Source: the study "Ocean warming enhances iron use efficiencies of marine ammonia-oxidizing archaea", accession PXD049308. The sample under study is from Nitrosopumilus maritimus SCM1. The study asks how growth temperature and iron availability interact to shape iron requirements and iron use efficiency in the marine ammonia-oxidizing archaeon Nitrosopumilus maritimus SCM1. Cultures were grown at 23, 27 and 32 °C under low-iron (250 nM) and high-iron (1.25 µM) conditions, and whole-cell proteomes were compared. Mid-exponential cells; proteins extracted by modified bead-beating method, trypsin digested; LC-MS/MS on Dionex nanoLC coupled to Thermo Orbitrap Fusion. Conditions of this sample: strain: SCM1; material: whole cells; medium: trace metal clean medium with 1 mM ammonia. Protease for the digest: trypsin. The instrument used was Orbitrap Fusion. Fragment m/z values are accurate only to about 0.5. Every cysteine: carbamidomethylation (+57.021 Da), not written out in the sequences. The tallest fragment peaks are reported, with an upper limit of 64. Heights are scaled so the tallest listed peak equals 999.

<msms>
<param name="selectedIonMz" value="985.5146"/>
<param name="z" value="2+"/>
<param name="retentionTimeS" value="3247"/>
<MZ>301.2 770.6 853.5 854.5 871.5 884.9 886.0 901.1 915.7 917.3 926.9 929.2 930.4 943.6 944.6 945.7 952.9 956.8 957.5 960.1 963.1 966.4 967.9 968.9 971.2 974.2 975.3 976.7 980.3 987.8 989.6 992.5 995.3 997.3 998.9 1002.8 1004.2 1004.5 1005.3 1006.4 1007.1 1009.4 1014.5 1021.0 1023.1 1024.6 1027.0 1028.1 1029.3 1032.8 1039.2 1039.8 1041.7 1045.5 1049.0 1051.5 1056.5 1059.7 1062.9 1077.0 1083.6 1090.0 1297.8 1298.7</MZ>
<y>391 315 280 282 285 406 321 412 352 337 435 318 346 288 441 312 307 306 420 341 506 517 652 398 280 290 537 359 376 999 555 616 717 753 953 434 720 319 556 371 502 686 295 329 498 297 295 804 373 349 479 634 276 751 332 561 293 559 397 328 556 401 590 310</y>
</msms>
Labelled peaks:
- y11, 1297.8
- y9 or b10, 1083.6
- y3, 301.2
- p-H2O^2+, 976.7
- y11 isotope, 1298.7
- y15-H2O^2+, 854.5
ID: EDIDSLTIVPYFLYPGK
Certainty: weak
Observed mass: 1969.015 Da